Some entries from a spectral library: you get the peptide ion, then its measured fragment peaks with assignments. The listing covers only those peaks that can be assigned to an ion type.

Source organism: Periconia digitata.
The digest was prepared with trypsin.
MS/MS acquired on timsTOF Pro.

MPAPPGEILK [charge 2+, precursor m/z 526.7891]
-----
282.121   2 b3-H2O
300.133   5 b3
412.744   3 y8 2+
494.258   4 internal PPGEI
510.291   1 internal PGEIL
638.376   1 y6-H2O
656.391   14 y6
735.429   3 y7-H2O
753.444   100 y7
765.393   1 a8
793.386   3 b8
806.470   2 y8-H2O
824.485   28 y8
906.471   5 b9
921.529   39 y9
-----
How sure: 99%